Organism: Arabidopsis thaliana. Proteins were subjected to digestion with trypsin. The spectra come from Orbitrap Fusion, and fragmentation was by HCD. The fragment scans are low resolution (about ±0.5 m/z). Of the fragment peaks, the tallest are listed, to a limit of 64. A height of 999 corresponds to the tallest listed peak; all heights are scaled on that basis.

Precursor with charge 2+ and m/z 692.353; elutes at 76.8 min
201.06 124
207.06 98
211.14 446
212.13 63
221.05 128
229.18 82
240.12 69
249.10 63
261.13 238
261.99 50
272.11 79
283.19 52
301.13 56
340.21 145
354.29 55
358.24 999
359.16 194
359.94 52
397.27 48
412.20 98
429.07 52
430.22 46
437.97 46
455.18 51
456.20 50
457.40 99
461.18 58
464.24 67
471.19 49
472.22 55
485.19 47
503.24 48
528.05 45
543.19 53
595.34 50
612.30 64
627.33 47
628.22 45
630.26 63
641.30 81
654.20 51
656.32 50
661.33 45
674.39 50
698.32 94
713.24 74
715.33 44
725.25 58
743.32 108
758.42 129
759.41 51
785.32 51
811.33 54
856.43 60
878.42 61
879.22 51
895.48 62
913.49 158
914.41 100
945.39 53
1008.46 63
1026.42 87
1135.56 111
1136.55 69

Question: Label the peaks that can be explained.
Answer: b2 201.06; y2 261.13; b3 272.11; a4 301.13; y3-H2O 340.21; y3 358.24; y3 13C 359.16; y4 471.19; b7-H2O 612.30; b7 630.26; y6 641.30; a8 715.33; b8-H2O 725.25; b8 743.32; b9 856.43; b10-H2O 895.48; b10 913.49; b10 13C 914.41; b11-H2O 1008.46; b11 1026.42

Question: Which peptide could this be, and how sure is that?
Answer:
1. AEAGGDELLGLPLE 99%

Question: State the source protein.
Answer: Small ribosomal subunit protein uS17c (RPS17, P16180), residues 131 to 144 (shared; other genes: 1).

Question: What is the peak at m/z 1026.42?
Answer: At m/z 1026.42: b11, corresponding to the first 11 residues (AEAGGDELLGL), charge 1+.

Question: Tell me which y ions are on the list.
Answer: y2, y3, y4 and y6.